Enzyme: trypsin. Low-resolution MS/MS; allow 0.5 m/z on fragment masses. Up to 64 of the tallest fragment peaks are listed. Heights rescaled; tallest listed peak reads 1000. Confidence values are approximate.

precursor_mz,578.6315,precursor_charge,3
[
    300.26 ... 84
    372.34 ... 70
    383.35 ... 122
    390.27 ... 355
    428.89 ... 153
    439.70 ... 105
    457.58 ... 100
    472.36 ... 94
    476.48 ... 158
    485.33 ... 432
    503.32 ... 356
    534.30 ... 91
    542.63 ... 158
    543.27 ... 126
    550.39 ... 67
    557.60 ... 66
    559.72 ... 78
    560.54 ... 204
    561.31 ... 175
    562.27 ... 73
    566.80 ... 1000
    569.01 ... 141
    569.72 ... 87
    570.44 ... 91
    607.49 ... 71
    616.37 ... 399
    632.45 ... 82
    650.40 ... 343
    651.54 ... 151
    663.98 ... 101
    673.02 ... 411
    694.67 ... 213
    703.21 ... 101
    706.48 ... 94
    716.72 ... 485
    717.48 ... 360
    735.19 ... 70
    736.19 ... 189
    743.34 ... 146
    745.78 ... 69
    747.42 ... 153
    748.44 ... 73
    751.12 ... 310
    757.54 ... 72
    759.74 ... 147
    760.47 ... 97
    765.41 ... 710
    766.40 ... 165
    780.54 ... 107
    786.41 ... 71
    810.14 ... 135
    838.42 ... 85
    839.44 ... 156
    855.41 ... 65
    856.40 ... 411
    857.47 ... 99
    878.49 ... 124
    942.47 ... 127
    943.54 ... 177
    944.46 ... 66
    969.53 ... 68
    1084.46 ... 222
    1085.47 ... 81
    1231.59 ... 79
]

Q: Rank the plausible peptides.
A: NTLGNQDLIDFINTR - secure, 99%

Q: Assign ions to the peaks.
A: 390.27 -> y3 | 503.32 -> y4 | 650.40 -> y5 | 765.41 -> y6 | 383.35 -> y6++ | 878.49 -> y7 | 439.70 -> y7++ | 743.34 -> b7 | 856.40 -> b8 | 428.89 -> b8++ | 969.53 -> b9 | 485.33 -> b9++ | 1084.46 -> b10 | 1231.59 -> b11 | 616.37 -> b11++ | 673.02 -> b12++ | 780.54 -> b14++ | 632.45 -> y5-H2O | 747.42 -> y6-H2O | 838.42 -> b8-H2O | 839.44 -> b8-NH3 | 476.48 -> b9-H2O++ | 607.49 -> b11-H2O++ | 663.98 -> b12-H2O++ | 651.54 -> y5 iso1 | 766.40 -> y6 iso1 | 857.47 -> b8 iso1 | 1085.47 -> b10 iso1

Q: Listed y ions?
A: y3, y4, y5, y6 and y7.